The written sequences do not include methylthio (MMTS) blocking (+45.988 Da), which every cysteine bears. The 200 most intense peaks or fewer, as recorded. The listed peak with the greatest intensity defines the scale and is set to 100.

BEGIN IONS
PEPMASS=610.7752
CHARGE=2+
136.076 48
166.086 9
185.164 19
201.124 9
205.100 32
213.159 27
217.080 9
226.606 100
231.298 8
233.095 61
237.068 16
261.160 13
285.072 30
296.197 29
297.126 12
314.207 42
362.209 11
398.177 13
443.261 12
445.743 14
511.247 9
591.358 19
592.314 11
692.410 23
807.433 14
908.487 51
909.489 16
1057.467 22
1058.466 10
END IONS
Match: YCTDTGVLFR - 0.99
Mods: only the fixed ones
Formula: C53H81N13O16S2
Calculated mass: 1219.5366 Da
Precursor error: -0.6 ppm
Share of listed intensity explained: 36%
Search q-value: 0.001
Observed mass: 1219.536 Da
Order taken from the database: G6-R10
Fragment matches: 591.36 is y5 | 692.41 is y6 +T | 807.43 is y7 +D | 908.49 is y8 +T | 1057.47 is y9 +C | 445.74 is y8-H2O 2+ | 285.07 is a2 | 136.08 is immonium Y | 909.49 is y8 M+1 | 1058.47 is y9 M+1

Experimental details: Sample species: Homo sapiens. Recorded for this sample: strain: HEK293T; material: whole-cell lysate; extract: none (whole-cell digest); pool: Control-PEROXO and HA-PEROXO cells combined, high pH fractionated. The enzyme used for digestion was trypsin. What were the spectra measured on? Q Exactive HF-X.